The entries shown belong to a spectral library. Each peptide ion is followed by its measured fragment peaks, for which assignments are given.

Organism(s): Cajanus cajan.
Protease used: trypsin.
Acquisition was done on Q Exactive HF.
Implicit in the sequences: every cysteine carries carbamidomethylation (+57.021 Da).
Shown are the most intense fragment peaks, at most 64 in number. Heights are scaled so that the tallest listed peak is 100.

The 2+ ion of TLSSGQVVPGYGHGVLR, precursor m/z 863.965
> mz 136.076 abund 2 = immonium Y
> mz 175.072 abund 1 = int SS
> mz 175.119 abund 5 = y1
> mz 185.092 abund 1
> mz 186.088 abund 2 = int GQ
> mz 187.144 abund 12 = a2
> mz 213.087 abund 3
> mz 215.139 abund 5 = b2
> mz 249.121 abund 3
> mz 273.119 abund 3 = int SGQ
> mz 277.118 abund 2
> mz 284.160 abund 1 = b3-H2O
> mz 285.156 abund 3 = int GQV
> mz 302.171 abund 2 = b3
> mz 317.218 abund 5
> mz 327.166 abund 1
> mz 360.151 abund 6 = int SSGQ
> mz 372.188 abund 3 = int SGQV
> mz 414.198 abund 1
> mz 424.182 abund 1
> mz 428.215 abund 1 = b5-H2O
> mz 441.209 abund 1
> mz 444.292 abund 3 = y4
> mz 459.220 abund 5
> mz 463.250 abund 1
> mz 478.259 abund 3 = y9^2+
> mz 489.265 abund 1
> mz 490.270 abund 1
> mz 556.272 abund 4 = b6-H2O
> mz 574.284 abund 3 = b6
> mz 637.333 abund 4
> mz 638.374 abund 4 = y6
> mz 655.340 abund 5 = b7-H2O
> mz 668.315 abund 3
> mz 673.352 abund 4 = b7
> mz 683.310 abund 2
> mz 754.407 abund 2 = b8-H2O
> mz 781.398 abund 1
> mz 799.339 abund 1
> mz 801.437 abund 1 = y7
> mz 858.456 abund 3 = y8
> mz 895.478 abund 1
> mz 899.388 abund 1
> mz 900.388 abund 5
> mz 937.502 abund 3
> mz 938.490 abund 5 = y9-NH3
> mz 955.510 abund 100 = y9
> mz 1036.565 abund 1
> mz 1054.579 abund 26 = y10
> mz 1100.501 abund 2
> mz 1101.505 abund 3
> mz 1153.646 abund 12 = y11
> mz 1229.545 abund 1
> mz 1280.521 abund 1
> mz 1281.709 abund 1 = y12
> mz 1338.717 abund 5 = y13
> mz 1425.759 abund 3 = y14
> mz 1512.795 abund 4 = y15
Confidence in the match: 99%

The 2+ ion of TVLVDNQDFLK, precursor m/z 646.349
> mz 130.086 abund 6 = y1-NH3
> mz 143.118 abund 7
> mz 147.113 abund 10 = y1
> mz 169.097 abund 10
> mz 171.113 abund 6
> mz 173.129 abund 89 = a2
> mz 181.061 abund 6
> mz 183.113 abund 6 = b2-H2O
> mz 185.056 abund 6
> mz 185.165 abund 17
> mz 186.124 abund 10
> mz 201.123 abund 50 = b2
> mz 214.119 abund 7
> mz 215.139 abund 27
> mz 216.098 abund 8
> mz 217.134 abund 6
> mz 222.040 abund 18
> mz 226.082 abund 16
> mz 228.135 abund 13
> mz 229.118 abund 13
> mz 230.150 abund 13
> mz 235.108 abund 12
> mz 243.134 abund 16
> mz 244.093 abund 24
> mz 262.140 abund 22
> mz 263.103 abund 7
> mz 286.139 abund 6
> mz 314.207 abund 10 = b3
> mz 343.161 abund 18
> mz 357.176 abund 13
> mz 360.155 abund 18
> mz 407.265 abund 9 = y3
> mz 409.207 abund 9
> mz 426.197 abund 7
> mz 456.137 abund 6
> mz 460.207 abund 8
> mz 462.235 abund 6
> mz 473.162 abund 9 = int DNQD
> mz 490.229 abund 6
> mz 506.261 abund 100
> mz 522.292 abund 9 = y4
> mz 573.215 abund 6
> mz 573.258 abund 6
> mz 585.216 abund 10
> mz 589.249 abund 8
> mz 591.277 abund 7
> mz 602.242 abund 13
> mz 605.329 abund 6
> mz 607.272 abund 12
> mz 692.361 abund 15
> mz 703.289 abund 16
> mz 722.299 abund 9
> mz 764.394 abund 14 = y6
> mz 802.362 abund 7
> mz 805.444 abund 9
> mz 850.358 abund 9
> mz 851.346 abund 6
> mz 879.420 abund 38 = y7
> mz 949.426 abund 15
> mz 965.383 abund 10
> mz 978.489 abund 26 = y8
> mz 1078.466 abund 16
> mz 1091.573 abund 28 = y9
> mz 1192.509 abund 16
Confidence in the match: 99%

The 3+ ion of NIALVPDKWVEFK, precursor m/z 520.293
> mz 130.086 abund 12 = y1-NH3
> mz 138.091 abund 3
> mz 141.102 abund 18
> mz 147.113 abund 14 = y1
> mz 149.045 abund 8
> mz 155.118 abund 38
> mz 157.134 abund 41 = int IA-CO
> mz 159.092 abund 9 = immonium W
> mz 167.055 abund 3
> mz 175.119 abund 3
> mz 183.113 abund 23
> mz 185.129 abund 52 = int IA
> mz 185.165 abund 10
> mz 200.139 abund 100 = a2
> mz 211.107 abund 3 = b2-NH3
> mz 213.086 abund 10 = int PD
> mz 226.119 abund 3
> mz 228.134 abund 16 = b2
> mz 239.175 abund 3
> mz 240.134 abund 5
> mz 244.129 abund 6 = int DK
> mz 258.161 abund 5 = int WV-CO
> mz 265.118 abund 9
> mz 275.081 abund 2
> mz 276.170 abund 3 = y2-H2O
> mz 281.051 abund 5
> mz 282.051 abund 5
> mz 284.197 abund 3 = int ALV
> mz 286.156 abund 3 = int WV
> mz 294.181 abund 36 = y2
> mz 299.062 abund 21
> mz 299.172 abund 7 = b3
> mz 300.062 abund 27
> mz 308.197 abund 6
> mz 323.171 abund 3
> mz 341.182 abund 19 = int PDK
> mz 344.976 abund 2
> mz 345.976 abund 8
> mz 378.202 abund 5
> mz 405.213 abund 13 = y3-H2O
> mz 415.197 abund 7 = int WVE
> mz 416.037 abund 6
> mz 418.737 abund 3 = y6^2+
> mz 423.223 abund 8 = y3
> mz 477.222 abund 3
> mz 506.308 abund 3
> mz 515.772 abund 5 = y8-H2O^2+
> mz 522.292 abund 20 = y4
> mz 524.777 abund 45 = y8^2+
> mz 527.261 abund 16 = int PDKW
> mz 574.312 abund 6 = y9^2+
> mz 598.335 abund 5
> mz 626.330 abund 17 = int PDKWV
> mz 690.361 abund 3 = y5-H2O
> mz 708.371 abund 27 = y5
> mz 737.364 abund 2
> mz 755.371 abund 23 = int PDKWVE
> mz 836.466 abund 18 = y6
> mz 880.501 abund 5
> mz 902.441 abund 14
> mz 951.495 abund 15 = y7
> mz 1030.538 abund 3 = y8-H2O
> mz 1048.546 abund 65 = y8
> mz 1147.619 abund 3 = y9
Confidence in the match: 99%

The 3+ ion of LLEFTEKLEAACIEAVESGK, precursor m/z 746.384
> mz 130.086 abund 9 = y1-NH3
> mz 136.076 abund 33
> mz 147.113 abund 32 = y1
> mz 155.081 abund 19
> mz 157.061 abund 11
> mz 159.092 abund 10
> mz 175.119 abund 36
> mz 187.144 abund 9
> mz 197.128 abund 20
> mz 199.180 abund 100 = a2
> mz 201.124 abund 20
> mz 215.139 abund 13
> mz 217.133 abund 25
> mz 226.155 abund 10
> mz 227.176 abund 69 = b2
> mz 240.134 abund 10
> mz 243.134 abund 22
> mz 244.166 abund 46
> mz 245.129 abund 10
> mz 249.123 abund 12
> mz 268.166 abund 25
> mz 272.172 abund 48
> mz 276.134 abund 20
> mz 277.118 abund 10
> mz 286.103 abund 45
> mz 288.202 abund 10
> mz 291.167 abund 42 = y3
> mz 304.114 abund 35
> mz 387.271 abund 11
> mz 402.197 abund 21 = y4-H2O
> mz 420.208 abund 40 = y4
> mz 425.262 abund 11
> mz 519.276 abund 19 = y5
> mz 569.765 abund 19
> mz 572.329 abund 25
> mz 586.335 abund 12
> mz 590.314 abund 34 = y6
> mz 650.332 abund 11
> mz 685.414 abund 45
> mz 701.353 abund 12 = y7-H2O
> mz 712.390 abund 10
> mz 719.358 abund 53 = y7
> mz 719.875 abund 11
> mz 765.362 abund 13
> mz 785.564 abund 12
> mz 800.443 abund 84
> mz 830.402 abund 11
> mz 832.439 abund 26 = y8
> mz 894.404 abund 9
> mz 913.526 abund 89
> mz 977.487 abund 25
> mz 978.502 abund 22
> mz 992.472 abund 24 = y9
> mz 1024.557 abund 8
> mz 1041.473 abund 18
> mz 1041.582 abund 51
> mz 1063.520 abund 11
> mz 1074.526 abund 35
> mz 1104.490 abund 12
> mz 1134.552 abund 21 = y11
> mz 1138.527 abund 41
> mz 1188.652 abund 26
> mz 1263.598 abund 12 = y12
> mz 1376.673 abund 9 = y13
Confidence in the match: 99%

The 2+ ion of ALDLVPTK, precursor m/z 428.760
> mz 130.086 abund 6 = y1-NH3
> mz 136.076 abund 1
> mz 143.118 abund 4
> mz 145.097 abund 2
> mz 147.113 abund 17 = y1
> mz 155.118 abund 1
> mz 157.133 abund 58 = a2
> mz 158.092 abund 1
> mz 171.113 abund 7 = int PT-CO
> mz 173.092 abund 1
> mz 173.128 abund 5
> mz 175.119 abund 6
> mz 183.113 abund 4
> mz 185.129 abund 12 = b2
> mz 185.165 abund 6 = int LV-CO
> mz 199.108 abund 9 = int PT
> mz 201.123 abund 12 = int LD-CO
> mz 208.953 abund 5
> mz 213.160 abund 1 = int LV
> mz 214.119 abund 1
> mz 217.118 abund 2
> mz 223.164 abund 10
> mz 229.118 abund 16 = int LD
> mz 230.150 abund 6 = y2-H2O
> mz 235.108 abund 4
> mz 248.160 abund 16 = y2
> mz 255.145 abund 2
> mz 258.145 abund 3
> mz 300.155 abund 7 = b3
> mz 327.202 abund 10 = y3-H2O
> mz 328.186 abund 2 = y3-NH3
> mz 341.017 abund 1
> mz 342.201 abund 1 = int LDL
> mz 345.213 abund 100 = y3
> mz 359.028 abund 9
> mz 359.239 abund 3
> mz 426.271 abund 1 = y4-H2O
> mz 444.281 abund 10 = y4
> mz 472.288 abund 3
> mz 488.283 abund 1
> mz 508.290 abund 1
> mz 557.366 abund 6 = y5
> mz 572.359 abund 1
> mz 585.369 abund 1
> mz 595.319 abund 3
> mz 644.371 abund 17
> mz 672.393 abund 26 = y6
> mz 684.437 abund 2
> mz 743.439 abund 1
> mz 757.455 abund 3
Confidence in the match: 99%